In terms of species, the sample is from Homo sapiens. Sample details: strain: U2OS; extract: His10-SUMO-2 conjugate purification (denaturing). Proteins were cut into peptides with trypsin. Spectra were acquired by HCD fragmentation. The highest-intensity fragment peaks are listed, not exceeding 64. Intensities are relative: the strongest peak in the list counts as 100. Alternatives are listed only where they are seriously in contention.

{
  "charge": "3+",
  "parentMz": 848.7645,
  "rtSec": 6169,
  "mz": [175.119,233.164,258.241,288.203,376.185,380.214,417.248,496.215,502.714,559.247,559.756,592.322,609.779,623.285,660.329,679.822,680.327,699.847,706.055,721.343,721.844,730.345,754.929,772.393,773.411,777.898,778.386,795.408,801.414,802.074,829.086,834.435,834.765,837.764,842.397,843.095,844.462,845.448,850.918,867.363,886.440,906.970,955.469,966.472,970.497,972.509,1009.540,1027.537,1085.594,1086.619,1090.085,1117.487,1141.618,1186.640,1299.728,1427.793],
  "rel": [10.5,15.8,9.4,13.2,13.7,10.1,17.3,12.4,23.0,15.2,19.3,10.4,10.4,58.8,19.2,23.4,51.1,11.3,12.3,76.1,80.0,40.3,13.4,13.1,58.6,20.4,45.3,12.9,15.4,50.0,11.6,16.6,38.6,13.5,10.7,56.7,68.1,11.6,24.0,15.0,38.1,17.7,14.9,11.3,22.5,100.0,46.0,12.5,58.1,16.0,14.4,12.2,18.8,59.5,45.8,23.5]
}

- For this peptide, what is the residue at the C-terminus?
  R, that is, arginine.

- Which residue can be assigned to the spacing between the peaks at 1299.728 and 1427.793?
  Gap of 128.065 observed, consistent with residue mass 128.059 for glutamine (Q).

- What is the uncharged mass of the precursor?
  Mass (neutral) 2543.272 Da, computed as (m/z − 1.00728) × 3.

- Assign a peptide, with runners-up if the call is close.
  [Carbamyl]-VSHEENQHLQLTIQALQDELR (prob. 0.99)

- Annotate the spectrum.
  972.509 → y8
721.844 → b12-NH3 2+
721.343 → b12-H2O 2+
844.462 → y7
1186.640 → y10
623.285 → b10 2+
773.411 → y6
1085.594 → y9
843.095 → p-NH3 3+
1299.728 → y11
778.386 → b13-NH3 2+
730.345 → b12 2+
886.440 → b15 2+
850.918 → b14 2+
1427.793 → y12
679.822 → b11 2+
502.714 → b8 2+
777.898 → b13-H2O 2+
660.329 → y5
417.248 → y3
559.247 → b9 2+
867.363 → b7
955.469 → y8-NH3
288.203 → y2
772.393 → y19 3+
496.215 → b4
1117.487 → b9
842.397 → b14-NH3 2+
175.119 → y1